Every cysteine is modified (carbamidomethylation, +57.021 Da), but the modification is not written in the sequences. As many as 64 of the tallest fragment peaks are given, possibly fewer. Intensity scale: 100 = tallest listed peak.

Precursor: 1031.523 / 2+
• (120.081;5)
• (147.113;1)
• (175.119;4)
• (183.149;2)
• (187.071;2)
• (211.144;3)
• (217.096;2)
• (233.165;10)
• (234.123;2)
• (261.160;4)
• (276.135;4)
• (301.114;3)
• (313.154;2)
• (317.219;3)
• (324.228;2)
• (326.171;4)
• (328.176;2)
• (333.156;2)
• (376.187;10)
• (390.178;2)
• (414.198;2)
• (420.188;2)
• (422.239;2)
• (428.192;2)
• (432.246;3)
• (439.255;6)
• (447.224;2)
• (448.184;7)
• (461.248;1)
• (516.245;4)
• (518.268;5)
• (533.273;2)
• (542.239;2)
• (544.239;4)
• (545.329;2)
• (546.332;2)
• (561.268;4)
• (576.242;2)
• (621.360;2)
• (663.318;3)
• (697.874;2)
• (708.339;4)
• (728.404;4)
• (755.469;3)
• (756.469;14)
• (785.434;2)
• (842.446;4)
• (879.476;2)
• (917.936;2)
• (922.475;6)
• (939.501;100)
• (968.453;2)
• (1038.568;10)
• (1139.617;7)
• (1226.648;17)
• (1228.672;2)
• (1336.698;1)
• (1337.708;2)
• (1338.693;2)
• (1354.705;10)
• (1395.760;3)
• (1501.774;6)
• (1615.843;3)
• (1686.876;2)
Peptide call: FIDANFQSTVPGGPIGGQTR
Confidence: 0.99
Formula: C91H140N26O29 | Theoretical neutral mass: 2061.0280 Da | Explained intensity: 76% | Bonds covered: 15 of 19 | Protein match: Surfeit locus protein 1 (SURF1, Q15526)
Labelled peaks: 120.081 -> imm F | 175.119 -> y1 | 183.149 -> PI-CO internal | 187.071 -> DA internal | 211.144 -> PI internal | 233.165 -> a2 | 261.160 -> b2 | 276.135 -> FQ internal | 301.114 -> DAN internal | 333.156 -> ANF internal | 376.187 -> b3 | 390.178 -> NFQ internal | 414.198 -> IDAN internal | 422.239 -> PGGPI internal | 447.224 -> b4 | 448.184 -> DANF internal | 461.248 -> y4 | 518.268 -> y5 | 533.273 -> a5 | 544.239 -> b5-NH3 | 561.268 -> b5 | 708.339 -> b6 | 728.404 -> y7 | 785.434 -> y8 | 842.446 -> y9 | 922.475 -> y10-NH3 | 939.501 -> y10 | 1038.568 -> y11 | 1139.617 -> y12 | 1226.648 -> y13 | 1336.698 -> y14-H2O | 1337.708 -> y14-H2O isotope | 1354.705 -> y14 | 1501.774 -> y15

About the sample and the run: Organism of origin: Homo sapiens. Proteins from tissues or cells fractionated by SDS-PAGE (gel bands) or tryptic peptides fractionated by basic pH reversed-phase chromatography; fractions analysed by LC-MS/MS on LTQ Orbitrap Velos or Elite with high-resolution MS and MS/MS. Sample details: clinical group: histologically normal; time: adult; material: monocytes; extract: basic reversed-phase peptide fractionation; method: basic reversed-phase fractionation, LTQ Orbitrap Elite; fraction: 02. The data were collected using HCD fragmentation.